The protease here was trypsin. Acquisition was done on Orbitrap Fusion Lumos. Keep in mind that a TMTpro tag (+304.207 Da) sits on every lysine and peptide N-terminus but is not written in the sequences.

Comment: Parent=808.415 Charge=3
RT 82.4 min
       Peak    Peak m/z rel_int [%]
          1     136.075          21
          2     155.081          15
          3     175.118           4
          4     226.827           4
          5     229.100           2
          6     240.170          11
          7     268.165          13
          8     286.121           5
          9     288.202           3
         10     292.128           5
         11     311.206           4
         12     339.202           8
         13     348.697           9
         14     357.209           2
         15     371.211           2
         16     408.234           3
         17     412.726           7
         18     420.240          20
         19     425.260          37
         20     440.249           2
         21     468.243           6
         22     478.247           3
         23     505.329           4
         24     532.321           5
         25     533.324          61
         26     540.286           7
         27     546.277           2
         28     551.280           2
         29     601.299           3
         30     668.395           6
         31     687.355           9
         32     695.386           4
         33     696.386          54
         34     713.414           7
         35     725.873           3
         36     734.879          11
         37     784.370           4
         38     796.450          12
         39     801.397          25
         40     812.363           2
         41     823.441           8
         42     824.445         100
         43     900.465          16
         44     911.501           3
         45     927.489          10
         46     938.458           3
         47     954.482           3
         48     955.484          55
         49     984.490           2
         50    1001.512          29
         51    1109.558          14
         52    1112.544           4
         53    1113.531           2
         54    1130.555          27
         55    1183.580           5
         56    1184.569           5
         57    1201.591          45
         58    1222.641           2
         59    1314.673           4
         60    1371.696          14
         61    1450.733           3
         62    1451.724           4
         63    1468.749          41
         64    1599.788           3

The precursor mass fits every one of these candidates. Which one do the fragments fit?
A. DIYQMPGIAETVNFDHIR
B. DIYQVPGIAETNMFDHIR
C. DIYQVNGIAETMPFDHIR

Option: A; peptide: DIYQMPGIAETVNFDHIR. The b and y ion matches total 23 for A, 10 for B and 10 for C.

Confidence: 0.99
Interpreted peaks:
136.075 Y immonium
155.081 PG internal
175.118 y1+
229.100 MP internal
268.165 PGI internal
286.121 MPG internal
288.202 y2+
292.128 YQ internal
339.202 PGIA internal
408.234 y3-NH3+
420.240 b1+
425.260 y3+
468.243 PGIAE internal
505.329 a2+
533.324 b2+
540.286 y4+
601.299 y10++
668.395 a3+
687.355 y5+
696.386 b3+
725.873 y13-H2O++
734.879 y13++
784.370 y6-NH3+
796.450 a4+
801.397 y6+
824.445 b4+
900.465 y7+
927.489 a5+
938.458 b5-NH3+
955.484 b5+
984.490 y8-NH3+
1001.512 y8+
1109.558 b7+
1112.544 y9-H2O+
1113.531 y9-NH3+
1130.555 y9+
1183.580 y10-H2O+
1184.569 y10-NH3+
1201.591 y10+
1222.641 b8+
1314.673 y11+
1371.696 y12+
1450.733 y13-H2O+
1451.724 y13-NH3+
1468.749 y13+
1599.788 y14+